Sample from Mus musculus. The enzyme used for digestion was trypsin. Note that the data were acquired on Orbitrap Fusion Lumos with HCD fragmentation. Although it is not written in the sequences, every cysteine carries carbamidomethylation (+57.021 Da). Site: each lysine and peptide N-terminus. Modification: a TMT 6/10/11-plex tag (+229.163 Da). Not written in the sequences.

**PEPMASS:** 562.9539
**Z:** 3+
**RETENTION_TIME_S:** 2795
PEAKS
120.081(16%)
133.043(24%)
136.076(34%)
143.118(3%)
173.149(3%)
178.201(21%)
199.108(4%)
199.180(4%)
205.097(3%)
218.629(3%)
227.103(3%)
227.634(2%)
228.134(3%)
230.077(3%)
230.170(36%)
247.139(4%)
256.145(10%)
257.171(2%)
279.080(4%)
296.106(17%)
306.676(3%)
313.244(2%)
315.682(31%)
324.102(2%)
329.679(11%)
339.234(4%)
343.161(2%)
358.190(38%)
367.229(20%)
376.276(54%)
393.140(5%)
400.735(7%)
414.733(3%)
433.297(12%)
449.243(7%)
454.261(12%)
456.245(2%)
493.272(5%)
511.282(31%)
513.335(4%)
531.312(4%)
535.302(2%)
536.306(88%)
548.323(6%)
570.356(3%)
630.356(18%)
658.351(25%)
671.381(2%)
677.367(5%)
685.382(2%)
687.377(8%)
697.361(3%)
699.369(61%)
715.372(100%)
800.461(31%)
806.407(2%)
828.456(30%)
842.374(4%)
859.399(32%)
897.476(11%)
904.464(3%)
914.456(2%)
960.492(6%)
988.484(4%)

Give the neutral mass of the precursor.
1685.840 Da, obtained as 3 × (m/z − 1.00728).

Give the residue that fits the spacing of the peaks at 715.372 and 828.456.
With a residue mass of 113.084, leucine or isoleucine (L/I) matches the gap of 113.084.

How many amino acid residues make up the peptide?
10 residues long.

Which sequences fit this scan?
HSGFGLCYCK
Confidence: 0.99

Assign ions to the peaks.
715.372 -> b5; 536.306 -> y2; 699.369 -> y3; 376.276 -> y1; 358.190 -> b5(2+); 230.170 -> tag ion; 136.076 -> imm(Y); 859.399 -> y4; 800.461 -> a6; 511.282 -> b3; 828.456 -> b6; 658.351 -> b4; 133.043 -> imm(C(cam)); 367.229 -> b1; 630.356 -> a4; 296.106 -> int. CY-CO; 120.081 -> imm(F); 454.261 -> b2; 329.679 -> b4(2+); 256.145 -> b3(2+); 687.377 -> a5; 960.492 -> a7; 493.272 -> b3-H2O; 339.234 -> a1; 988.484 -> b7; 842.374 -> y4-NH3; 247.139 -> b3-H2O(2+); 205.097 -> int. GF; 697.361 -> b5-H2O; 414.733 -> b6(2+); 218.629 -> b2-H2O(2+); 227.634 -> b2(2+); 324.102 -> int. CY